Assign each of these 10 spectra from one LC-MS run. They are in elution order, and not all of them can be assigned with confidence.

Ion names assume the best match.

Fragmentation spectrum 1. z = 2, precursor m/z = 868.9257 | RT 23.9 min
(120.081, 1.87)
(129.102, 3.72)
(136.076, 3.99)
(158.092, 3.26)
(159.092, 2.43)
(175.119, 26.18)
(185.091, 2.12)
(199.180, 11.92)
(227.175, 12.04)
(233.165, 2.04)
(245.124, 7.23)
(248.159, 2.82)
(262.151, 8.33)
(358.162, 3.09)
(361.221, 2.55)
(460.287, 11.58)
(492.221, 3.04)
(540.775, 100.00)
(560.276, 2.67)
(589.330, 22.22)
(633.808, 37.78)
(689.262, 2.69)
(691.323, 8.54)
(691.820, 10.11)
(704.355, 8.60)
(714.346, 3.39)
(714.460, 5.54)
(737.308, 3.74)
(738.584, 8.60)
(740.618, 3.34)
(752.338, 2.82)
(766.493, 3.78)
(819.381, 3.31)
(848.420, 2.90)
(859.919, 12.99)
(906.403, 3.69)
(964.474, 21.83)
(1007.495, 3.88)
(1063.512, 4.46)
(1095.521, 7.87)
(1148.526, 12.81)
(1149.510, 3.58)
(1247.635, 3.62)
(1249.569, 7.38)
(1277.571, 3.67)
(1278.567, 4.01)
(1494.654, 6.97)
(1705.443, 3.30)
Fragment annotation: y1 at 175.119, y2 at 262.151, y3 at 361.221, y4 at 460.287, y5 at 589.330, y6 at 704.355, y9²⁺ at 540.775, y11²⁺ at 633.808, y12²⁺ at 691.323, b2 at 227.175, b10 at 1148.526, b11 at 1277.571, y1-NH3 at 158.092, y2-NH3 at 245.124, y9-NH3 at 1063.512, y11-NH3 at 1249.569, a2 at 199.180, p-H2O²⁺ at 859.919, internal LED at 358.162, internal N(+0.98)GYR at 492.221, imm(Y) at 136.076, y12²⁺ 13C at 691.820, b11 13C at 1278.567
Leading candidate: ILEDAN(+0.98)GYRDEVVSR
Certainty: secure
Mass error: -0.5 ppm | Matched intensity: 74% | Bond coverage: 10 of 14 | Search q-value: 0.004

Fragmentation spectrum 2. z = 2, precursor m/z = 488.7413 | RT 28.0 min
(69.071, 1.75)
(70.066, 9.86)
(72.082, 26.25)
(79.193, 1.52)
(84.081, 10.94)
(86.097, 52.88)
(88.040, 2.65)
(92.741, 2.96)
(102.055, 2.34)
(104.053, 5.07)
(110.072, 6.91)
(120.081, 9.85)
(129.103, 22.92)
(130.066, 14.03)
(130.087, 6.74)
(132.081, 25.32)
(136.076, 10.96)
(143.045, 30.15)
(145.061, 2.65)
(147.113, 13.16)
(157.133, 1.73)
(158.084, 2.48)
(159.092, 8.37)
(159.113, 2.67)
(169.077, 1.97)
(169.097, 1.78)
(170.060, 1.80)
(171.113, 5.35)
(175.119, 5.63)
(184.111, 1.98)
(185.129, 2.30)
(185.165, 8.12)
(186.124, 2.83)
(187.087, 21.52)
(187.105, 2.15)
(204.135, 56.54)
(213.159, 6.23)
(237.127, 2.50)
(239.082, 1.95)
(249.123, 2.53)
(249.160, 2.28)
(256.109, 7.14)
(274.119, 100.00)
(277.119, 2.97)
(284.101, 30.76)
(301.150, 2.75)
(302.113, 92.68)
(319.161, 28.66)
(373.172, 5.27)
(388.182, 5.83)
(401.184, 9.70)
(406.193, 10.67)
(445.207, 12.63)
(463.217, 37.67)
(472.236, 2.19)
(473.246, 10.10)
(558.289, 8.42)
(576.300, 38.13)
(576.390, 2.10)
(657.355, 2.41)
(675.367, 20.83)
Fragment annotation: y1 at 147.113, y2 at 204.135, y3 at 319.161, y4 at 406.193, y5 at 463.217, y6 at 576.300, y7 at 675.367, b2 at 302.113, b3 at 401.184, y1-H2O at 129.103, y1-NH3 at 130.087, y2-H2O at 186.124, y2-NH3 at 187.105, y3-H2O at 301.150, y4-H2O at 388.182, y5-H2O at 445.207, y6-H2O at 558.289, y7-H2O at 657.355, b2-H2O at 284.101, a1 at 88.040, a2 at 274.119, internal GS at 145.061, internal LG at 171.113, internal VL-CO at 185.165, internal VL at 213.159, internal LGSN(+0.98) at 373.172, imm(V) at 72.082, imm(K-NH3) at 84.081, imm(L/I) at 86.097, imm(W) at 159.092
Leading candidate: DWVLGSN(+0.98)GK
Certainty: secure
Mass error: +1.9 ppm | Matched intensity: 76% | Bond coverage: 7 of 8 | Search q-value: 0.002

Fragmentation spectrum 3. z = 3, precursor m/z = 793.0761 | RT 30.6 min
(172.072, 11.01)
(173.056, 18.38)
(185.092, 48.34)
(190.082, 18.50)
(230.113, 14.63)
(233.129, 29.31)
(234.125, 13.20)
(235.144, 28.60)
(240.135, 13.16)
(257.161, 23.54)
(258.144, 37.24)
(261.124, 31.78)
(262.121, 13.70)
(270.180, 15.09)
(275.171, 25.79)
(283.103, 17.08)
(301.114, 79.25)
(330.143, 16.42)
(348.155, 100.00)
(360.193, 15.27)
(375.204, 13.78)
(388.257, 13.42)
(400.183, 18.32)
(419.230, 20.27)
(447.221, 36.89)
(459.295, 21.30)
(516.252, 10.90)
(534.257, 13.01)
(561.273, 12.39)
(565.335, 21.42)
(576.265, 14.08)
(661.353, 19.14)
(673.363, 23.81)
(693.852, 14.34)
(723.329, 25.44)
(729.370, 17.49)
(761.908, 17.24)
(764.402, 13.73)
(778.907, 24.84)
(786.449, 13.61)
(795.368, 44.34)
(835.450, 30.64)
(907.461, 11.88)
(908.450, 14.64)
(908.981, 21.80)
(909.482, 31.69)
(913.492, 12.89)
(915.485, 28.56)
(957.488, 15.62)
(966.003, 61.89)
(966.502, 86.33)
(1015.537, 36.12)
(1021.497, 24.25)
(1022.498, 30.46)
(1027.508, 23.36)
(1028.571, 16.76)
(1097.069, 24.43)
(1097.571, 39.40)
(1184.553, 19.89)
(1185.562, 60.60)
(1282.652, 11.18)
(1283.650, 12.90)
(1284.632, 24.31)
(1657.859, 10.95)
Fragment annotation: y2 at 275.171, y3 at 388.257, y4 at 459.295, y6 at 661.353, y12²⁺ at 693.852, y13²⁺ at 729.370, y14²⁺ at 778.907, y15²⁺ at 835.450, y16²⁺ at 908.981, y17²⁺ at 966.003, y18²⁺ at 1015.537, y19²⁺ at 1097.069, b2 at 185.092, b3 at 348.155, b4 at 447.221, y2-H2O at 257.161, y2-NH3 at 258.144, y17-NH3²⁺ at 957.488, b3-H2O at 330.143, a4 at 419.230, internal PYV at 360.193, internal NFL at 375.204, y16²⁺ 13C at 909.482, y17²⁺ 13C at 966.502, y19²⁺ 13C at 1097.571
Leading candidate: SPYVNFLVARPDNKDSDAIQK
Certainty: secure
Mass error: -0.4 ppm | Matched intensity: 49% | Bond coverage: 12 of 20 | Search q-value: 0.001

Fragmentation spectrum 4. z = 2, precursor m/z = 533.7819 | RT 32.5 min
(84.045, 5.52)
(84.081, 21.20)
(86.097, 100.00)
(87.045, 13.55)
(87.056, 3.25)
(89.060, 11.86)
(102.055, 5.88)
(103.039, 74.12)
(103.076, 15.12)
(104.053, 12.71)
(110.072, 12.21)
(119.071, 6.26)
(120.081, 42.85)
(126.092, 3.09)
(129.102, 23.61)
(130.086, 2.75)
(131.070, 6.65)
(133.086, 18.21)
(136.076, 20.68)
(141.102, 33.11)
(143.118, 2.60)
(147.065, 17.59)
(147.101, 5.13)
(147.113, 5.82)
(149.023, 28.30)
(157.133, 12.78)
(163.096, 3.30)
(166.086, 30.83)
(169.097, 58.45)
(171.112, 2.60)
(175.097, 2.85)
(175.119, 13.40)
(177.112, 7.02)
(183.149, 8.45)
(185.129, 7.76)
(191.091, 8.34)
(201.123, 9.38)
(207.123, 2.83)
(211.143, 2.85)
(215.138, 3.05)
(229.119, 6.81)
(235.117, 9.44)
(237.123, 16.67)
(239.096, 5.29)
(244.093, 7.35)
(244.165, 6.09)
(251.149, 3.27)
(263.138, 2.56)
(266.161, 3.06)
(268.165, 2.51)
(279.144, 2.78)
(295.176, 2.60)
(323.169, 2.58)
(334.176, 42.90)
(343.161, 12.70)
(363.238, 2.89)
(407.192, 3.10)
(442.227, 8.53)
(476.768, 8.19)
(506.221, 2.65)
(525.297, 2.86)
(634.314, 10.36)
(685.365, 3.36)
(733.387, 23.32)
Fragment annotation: y1 at 166.086, y2 at 237.123, y3 at 334.176, b3 at 407.192, b6 at 634.314, b7 at 733.387, internal N(+0.98)GA at 244.093, internal VPA at 268.165, internal N(+0.98)GAV at 343.161, imm(K-NH3) at 84.081, imm(F) at 120.081, imm(Y) at 136.076
Leading candidate: KYN(+0.98)GAVVPAF
Certainty: probable
Mass error: -0.2 ppm | Matched intensity: 27% | Bond coverage: 5 of 9 | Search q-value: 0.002

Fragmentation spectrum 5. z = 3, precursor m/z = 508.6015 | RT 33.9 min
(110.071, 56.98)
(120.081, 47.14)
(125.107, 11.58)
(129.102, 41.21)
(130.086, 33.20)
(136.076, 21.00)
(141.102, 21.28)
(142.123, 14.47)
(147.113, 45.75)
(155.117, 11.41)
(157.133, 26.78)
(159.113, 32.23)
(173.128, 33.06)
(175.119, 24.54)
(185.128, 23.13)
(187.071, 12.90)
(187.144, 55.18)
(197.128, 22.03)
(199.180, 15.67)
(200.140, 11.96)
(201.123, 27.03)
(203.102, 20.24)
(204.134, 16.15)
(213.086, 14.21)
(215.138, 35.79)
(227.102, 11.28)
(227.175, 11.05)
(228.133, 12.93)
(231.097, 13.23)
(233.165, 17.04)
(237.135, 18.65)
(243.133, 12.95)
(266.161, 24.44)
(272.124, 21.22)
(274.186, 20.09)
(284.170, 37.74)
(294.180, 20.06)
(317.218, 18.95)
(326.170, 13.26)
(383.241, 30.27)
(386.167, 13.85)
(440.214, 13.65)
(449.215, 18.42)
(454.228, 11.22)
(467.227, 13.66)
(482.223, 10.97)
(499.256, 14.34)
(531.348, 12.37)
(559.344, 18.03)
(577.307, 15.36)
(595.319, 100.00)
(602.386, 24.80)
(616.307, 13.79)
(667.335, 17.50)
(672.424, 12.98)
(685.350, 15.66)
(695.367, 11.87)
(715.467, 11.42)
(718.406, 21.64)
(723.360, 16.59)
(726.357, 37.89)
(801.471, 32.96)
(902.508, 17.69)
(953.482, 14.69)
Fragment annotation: y1 at 147.113, y2 at 284.170, y3 at 383.241, y5 at 595.319, y6 at 726.357, y8 at 953.482, b2 at 201.123, b7 at 685.350, y1-H2O at 129.102, y1-NH3 at 130.086, y2-H2O at 266.161, y5-H2O at 577.307, b5-H2O at 454.228, b7-H2O at 667.335, a2 at 173.128, internal VN(+0.98)G at 272.124, internal N(+0.98)GVN at 386.167, internal PDVH at 449.215, imm(H) at 110.071
Leading candidate: LSVN(+0.98)GVNIMPDVHK
Certainty: probable
Mass error: +0.9 ppm | Matched intensity: 41% | Bond coverage: 8 of 13

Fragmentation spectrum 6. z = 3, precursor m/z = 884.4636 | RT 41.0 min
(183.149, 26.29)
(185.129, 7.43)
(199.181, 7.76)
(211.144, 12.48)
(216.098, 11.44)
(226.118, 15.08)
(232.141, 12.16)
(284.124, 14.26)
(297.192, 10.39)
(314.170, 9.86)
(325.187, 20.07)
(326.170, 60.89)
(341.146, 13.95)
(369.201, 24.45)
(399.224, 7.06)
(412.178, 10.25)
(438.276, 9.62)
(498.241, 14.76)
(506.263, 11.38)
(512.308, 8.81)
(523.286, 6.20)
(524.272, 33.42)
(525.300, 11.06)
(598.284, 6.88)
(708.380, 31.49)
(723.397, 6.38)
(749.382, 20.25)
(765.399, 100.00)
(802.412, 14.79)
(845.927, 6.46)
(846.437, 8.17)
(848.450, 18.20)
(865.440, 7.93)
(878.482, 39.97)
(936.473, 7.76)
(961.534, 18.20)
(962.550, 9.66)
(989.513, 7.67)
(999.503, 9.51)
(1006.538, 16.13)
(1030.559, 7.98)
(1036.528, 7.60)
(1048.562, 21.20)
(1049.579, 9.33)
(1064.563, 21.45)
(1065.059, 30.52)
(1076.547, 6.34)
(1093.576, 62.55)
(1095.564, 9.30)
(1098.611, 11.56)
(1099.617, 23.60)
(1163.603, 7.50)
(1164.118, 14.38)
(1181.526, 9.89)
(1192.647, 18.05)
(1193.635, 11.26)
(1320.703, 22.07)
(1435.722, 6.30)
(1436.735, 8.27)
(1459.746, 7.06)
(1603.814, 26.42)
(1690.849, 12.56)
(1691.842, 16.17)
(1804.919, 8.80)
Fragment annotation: y2 at 232.141, y3 at 369.201, y4 at 498.241, y6 at 708.380, y7 at 765.399, y8 at 878.482, y9 at 1006.538, y10 at 1093.576, y11 at 1192.647, y13 at 1320.703, y14 at 1435.722, y16 at 1603.814, y16²⁺ at 802.412, y17 at 1690.849, y17²⁺ at 845.927, y22²⁺ at 1064.563, y24²⁺ at 1163.603, b2 at 211.144, b3 at 326.170, b5 at 524.272, b8 at 749.382, b9 at 848.450, b10 at 961.534, b11 at 1048.562, b16 at 1459.746, y9-NH3 at 989.513, y10-NH3 at 1076.547, b5-H2O at 506.263, b11-H2O at 1030.559, a2 at 183.149, internal SQ at 216.098, internal PGA at 226.118, internal PAD at 284.124, internal PGAV at 325.187, internal PADG at 341.146, internal PTPGAV at 523.286, internal PGAVLS at 525.300, y17²⁺ 13C at 846.437, y22²⁺ 13C at 1065.059, y14 13C at 1436.735, y17 13C at 1691.842
Leading candidate: PLDPTPGAVLSPADGAVSQLGPIEHGR
Certainty: secure
Mass error: -0.9 ppm | Matched intensity: 79% | Bond coverage: 18 of 26 | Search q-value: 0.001

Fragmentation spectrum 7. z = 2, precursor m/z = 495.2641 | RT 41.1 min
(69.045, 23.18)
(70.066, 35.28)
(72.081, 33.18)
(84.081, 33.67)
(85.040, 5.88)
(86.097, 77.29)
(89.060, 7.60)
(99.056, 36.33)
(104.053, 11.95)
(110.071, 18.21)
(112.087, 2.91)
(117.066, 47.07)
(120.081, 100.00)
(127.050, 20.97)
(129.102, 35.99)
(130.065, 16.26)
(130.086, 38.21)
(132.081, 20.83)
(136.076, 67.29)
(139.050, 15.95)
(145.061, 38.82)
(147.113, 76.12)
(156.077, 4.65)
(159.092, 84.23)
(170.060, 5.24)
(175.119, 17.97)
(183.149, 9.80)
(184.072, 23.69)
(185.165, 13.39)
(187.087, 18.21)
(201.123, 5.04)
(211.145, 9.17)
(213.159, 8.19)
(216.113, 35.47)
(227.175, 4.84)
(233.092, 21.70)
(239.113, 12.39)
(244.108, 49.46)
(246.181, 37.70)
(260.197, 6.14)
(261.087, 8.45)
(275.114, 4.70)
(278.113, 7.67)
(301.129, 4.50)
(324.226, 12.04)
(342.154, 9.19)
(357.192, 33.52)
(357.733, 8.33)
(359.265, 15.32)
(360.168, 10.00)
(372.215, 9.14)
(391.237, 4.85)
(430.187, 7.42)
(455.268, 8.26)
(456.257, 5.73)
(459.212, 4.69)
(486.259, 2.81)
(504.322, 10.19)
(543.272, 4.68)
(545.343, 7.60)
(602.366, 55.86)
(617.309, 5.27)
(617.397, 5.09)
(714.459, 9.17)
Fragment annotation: y1 at 147.113, y2 at 246.181, y3 at 359.265, y4 at 545.343, y5 at 602.366, b2 at 145.061, y1-H2O at 129.102, y1-NH3 at 130.086, b2-H2O at 127.050, b3-H2O at 184.072, a2 at 117.066, p-H2O²⁺ at 486.259, internal LV-CO at 185.165, internal LV at 213.159, internal GW-CO at 216.113, internal GW at 244.108, internal GWG at 301.129, internal GWL at 357.192, internal WGW at 430.187, internal GWLV at 456.257, internal WGWL at 543.272, imm(V) at 72.081, imm(K-NH3) at 84.081, imm(L/I) at 86.097, imm(W) at 159.092
Leading candidate: GSGWGWLVK
Certainty: secure
Mass error: +0.6 ppm | Matched intensity: 57% | Bond coverage: 6 of 8 | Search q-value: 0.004

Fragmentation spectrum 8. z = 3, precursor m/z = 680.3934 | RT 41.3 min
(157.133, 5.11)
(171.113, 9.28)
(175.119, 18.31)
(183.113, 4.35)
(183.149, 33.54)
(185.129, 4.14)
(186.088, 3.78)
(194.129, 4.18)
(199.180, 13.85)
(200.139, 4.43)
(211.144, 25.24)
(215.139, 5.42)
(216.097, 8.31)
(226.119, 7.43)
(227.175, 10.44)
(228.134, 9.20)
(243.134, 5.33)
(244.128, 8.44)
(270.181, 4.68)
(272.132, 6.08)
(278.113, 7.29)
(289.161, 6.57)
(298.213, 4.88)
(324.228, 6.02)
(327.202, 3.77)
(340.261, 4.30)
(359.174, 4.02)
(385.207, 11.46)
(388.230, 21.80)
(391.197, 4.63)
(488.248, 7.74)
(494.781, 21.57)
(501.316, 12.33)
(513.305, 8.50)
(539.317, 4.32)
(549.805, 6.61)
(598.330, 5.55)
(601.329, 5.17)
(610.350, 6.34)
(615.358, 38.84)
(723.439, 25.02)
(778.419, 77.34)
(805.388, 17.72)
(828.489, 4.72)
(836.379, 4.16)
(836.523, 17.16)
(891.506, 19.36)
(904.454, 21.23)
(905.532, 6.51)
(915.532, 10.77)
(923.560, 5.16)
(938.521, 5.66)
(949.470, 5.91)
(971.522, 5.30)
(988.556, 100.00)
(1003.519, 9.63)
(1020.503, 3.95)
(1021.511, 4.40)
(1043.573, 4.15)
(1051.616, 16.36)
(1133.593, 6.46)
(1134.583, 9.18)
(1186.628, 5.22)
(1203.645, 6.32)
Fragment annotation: -
Leading candidate: no peptide assigned

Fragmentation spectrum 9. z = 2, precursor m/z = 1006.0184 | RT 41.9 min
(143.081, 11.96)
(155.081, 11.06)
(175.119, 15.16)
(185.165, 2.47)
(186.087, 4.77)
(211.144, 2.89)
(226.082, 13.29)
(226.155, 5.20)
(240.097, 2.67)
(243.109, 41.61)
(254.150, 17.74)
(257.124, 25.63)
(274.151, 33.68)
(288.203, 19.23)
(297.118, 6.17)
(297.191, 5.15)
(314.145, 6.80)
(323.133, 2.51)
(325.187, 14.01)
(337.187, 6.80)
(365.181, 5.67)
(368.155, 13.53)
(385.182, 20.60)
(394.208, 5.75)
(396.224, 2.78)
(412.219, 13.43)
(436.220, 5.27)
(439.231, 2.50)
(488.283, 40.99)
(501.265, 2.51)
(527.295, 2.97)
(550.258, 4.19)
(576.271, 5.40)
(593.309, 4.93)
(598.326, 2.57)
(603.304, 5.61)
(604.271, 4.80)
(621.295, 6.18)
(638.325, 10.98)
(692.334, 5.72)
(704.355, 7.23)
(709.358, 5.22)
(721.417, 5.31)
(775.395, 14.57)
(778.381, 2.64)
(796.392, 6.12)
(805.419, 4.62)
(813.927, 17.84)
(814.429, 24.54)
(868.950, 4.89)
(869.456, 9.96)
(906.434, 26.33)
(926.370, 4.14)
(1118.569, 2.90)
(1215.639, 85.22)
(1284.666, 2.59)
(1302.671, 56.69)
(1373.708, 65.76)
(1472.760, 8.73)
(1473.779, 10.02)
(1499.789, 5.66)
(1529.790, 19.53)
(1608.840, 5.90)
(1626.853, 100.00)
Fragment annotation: -
Leading candidate: not identified

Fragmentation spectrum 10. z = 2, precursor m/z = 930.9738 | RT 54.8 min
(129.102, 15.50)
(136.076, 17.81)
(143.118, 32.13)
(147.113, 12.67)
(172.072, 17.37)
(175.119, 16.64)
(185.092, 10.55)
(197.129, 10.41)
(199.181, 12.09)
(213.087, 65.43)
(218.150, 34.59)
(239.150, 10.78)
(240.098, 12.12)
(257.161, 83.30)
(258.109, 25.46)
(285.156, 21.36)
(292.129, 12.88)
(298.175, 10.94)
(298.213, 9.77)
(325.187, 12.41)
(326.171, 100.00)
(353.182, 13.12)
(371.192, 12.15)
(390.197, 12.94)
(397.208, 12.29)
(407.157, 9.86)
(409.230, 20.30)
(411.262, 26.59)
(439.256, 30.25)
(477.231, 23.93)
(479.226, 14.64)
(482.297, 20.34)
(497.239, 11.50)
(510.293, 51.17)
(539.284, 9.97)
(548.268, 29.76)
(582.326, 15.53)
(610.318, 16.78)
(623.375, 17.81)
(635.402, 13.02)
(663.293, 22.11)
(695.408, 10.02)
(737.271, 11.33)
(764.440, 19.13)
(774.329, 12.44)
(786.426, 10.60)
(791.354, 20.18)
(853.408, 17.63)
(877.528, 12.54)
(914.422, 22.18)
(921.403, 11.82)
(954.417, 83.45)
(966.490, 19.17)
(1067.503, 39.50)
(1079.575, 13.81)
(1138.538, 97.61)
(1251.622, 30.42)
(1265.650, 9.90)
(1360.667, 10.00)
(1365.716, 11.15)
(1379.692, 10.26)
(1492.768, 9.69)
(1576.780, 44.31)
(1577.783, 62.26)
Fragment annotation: y1 at 147.113, y2 at 218.150, y4 at 390.197, y5 at 477.231, y6 at 548.268, y7 at 663.293, y8 at 791.354, y9 at 954.417, y10 at 1067.503, y11 at 1138.538, y12 at 1251.622, y15 at 1576.780, b3 at 172.072, b4 at 285.156, b6 at 497.239, b7 at 610.318, y1-H2O at 129.102, y8-NH3 at 774.329, b6-H2O at 479.226, a4 at 257.161, a7 at 582.326, internal LIA at 298.213, internal GGIP at 325.187, internal IPD at 326.171, internal YQD at 407.157, internal IPDL at 439.256, internal PDLIA at 510.293, internal PDLIAI at 623.375, imm(Y) at 136.076, y15 13C at 1577.783
Leading candidate: GGGIPDLIAIYQDASGN(+0.98)AK
Certainty: secure
Mass error: +3.5 ppm | Matched intensity: 64% | Bond coverage: 14 of 18 | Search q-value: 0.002

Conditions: The sample was digested using trypsin. Instrument = Q Exactive.